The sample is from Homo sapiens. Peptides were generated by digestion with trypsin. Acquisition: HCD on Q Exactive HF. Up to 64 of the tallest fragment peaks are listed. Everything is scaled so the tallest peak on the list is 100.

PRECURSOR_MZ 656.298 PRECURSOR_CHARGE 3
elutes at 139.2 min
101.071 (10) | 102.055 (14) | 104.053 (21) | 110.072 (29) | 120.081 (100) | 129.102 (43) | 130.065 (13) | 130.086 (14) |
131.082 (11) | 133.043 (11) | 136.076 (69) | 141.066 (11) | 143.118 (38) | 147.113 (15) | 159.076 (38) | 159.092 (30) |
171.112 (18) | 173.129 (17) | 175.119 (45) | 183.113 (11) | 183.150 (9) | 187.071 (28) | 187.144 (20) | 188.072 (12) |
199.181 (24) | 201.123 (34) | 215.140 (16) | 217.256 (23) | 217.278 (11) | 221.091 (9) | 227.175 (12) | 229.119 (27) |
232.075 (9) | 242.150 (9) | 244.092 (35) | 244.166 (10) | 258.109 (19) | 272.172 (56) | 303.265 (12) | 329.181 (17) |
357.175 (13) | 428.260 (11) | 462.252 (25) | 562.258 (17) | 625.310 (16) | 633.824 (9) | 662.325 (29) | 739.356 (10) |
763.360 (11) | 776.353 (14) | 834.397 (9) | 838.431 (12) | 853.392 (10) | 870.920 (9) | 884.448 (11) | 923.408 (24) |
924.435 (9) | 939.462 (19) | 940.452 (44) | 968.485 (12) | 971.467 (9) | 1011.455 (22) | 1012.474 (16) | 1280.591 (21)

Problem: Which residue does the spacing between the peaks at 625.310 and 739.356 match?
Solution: That is a gap of 114.046, so it matches asparagine (N) (residue mass 114.043).

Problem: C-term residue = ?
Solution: R, arginine.

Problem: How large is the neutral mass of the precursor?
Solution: Take the m/z, subtract 1.00728, multiply what remains by 3, and you get 1965.872 Da.

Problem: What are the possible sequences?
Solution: DAGIYYC[+57.0215]LASNNYGMVR [99%]

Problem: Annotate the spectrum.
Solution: 136.076 -> imm Y; 175.119 -> y1; 159.076 -> a2; 244.092 -> b3; 187.071 -> b2; 462.252 -> y4; 923.408 -> y8-NH3; 1011.455 -> y9; 104.053 -> imm M; 329.181 -> a4; 625.310 -> y5; 357.175 -> b4; 133.043 -> imm C(cam); 739.356 -> y6; 853.392 -> y7; 242.150 -> AGI internal

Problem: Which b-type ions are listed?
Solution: b2, b3 and b4.

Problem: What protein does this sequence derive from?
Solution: Contactin-1 (CNTN1, Q12860), residues 108 to 124.

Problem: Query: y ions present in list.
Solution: y1, y4, y5, y6, y7 and y9.